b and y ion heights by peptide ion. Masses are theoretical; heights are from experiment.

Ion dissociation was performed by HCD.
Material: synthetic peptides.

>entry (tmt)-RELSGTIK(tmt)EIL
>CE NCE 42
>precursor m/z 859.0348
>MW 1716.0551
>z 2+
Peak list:
(132.102 0.03) (y(1))
(386.271 0.49) (b(1))
(515.314 0.21) (b(2))
(628.398 0.15) (b(3))
(672.424 0.44) (b(8)^2)
(715.430 0.10) (b(4))
(731.486 0.22) (y(4))
(736.945 1.00) (b(9)^2)
(772.451 0.12) (b(5))
(793.488 0.24) (b(10)^2)
(844.570 0.09) (y(5))
(873.499 0.14) (b(6))
(986.583 0.13) (b(7))
(1002.640 0.08) (y(7))
(1089.672 0.12) (y(8))
(1202.756 0.05) (y(9))
(1331.798 0.09) (y(10))
END

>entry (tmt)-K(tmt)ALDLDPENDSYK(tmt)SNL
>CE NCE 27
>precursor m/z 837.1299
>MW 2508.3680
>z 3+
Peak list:
(386.278 0.03) (b(3)^2)
(443.792 0.23) (b(4)^2)
(500.334 0.04) (b(5)^2)
(557.847 1.00) (b(6)^2)
(606.374 0.01) (b(7)^2)
(670.895 0.06) (b(8)^2)
(690.435 0.03) (y(4))
(698.351 0.09) (y(10)^2)
(727.916 0.03) (b(9)^2)
(785.430 0.06) (b(10)^2)
(828.946 0.03) (b(11)^2)
(853.498 0.01) (y(5))
(940.530 0.04) (y(6))
(1055.557 0.01) (y(7))
(1114.687 0.05) (b(6))
(1169.600 0.01) (y(8))
(1395.695 0.05) (y(10))
END

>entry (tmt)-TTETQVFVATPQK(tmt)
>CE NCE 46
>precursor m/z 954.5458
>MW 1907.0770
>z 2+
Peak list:
(331.218 0.53) (b(1))
(376.276 0.66) (y(1))
(432.266 0.36) (b(2))
(504.334 0.17) (y(2))
(561.308 0.78) (b(3))
(601.387 0.60) (y(3))
(662.356 0.55) (b(4))
(702.435 0.08) (y(4))
(790.414 1.00) (b(5))
(889.483 0.37) (b(6))
(1036.551 0.14) (b(7))
(1135.620 0.03) (b(8))
END

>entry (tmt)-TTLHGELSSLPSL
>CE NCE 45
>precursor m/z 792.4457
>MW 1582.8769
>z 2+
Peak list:
(110.071 0.58) (H immonium)
(132.102 0.04) (y(1))
(219.134 0.18) (y(2))
(316.187 0.16) (y(3))
(331.218 0.10) (b(1))
(432.266 0.48) (b(2))
(434.740 0.68) (b(6)^2)
(491.282 0.06) (b(7)^2)
(534.798 0.02) (b(8)^2)
(545.350 1.00) (b(3))
(682.409 0.19) (b(4))
(739.430 0.09) (b(5))
(868.473 0.13) (b(6))
(981.557 0.03) (b(7))
(1068.589 0.02) (b(8))
END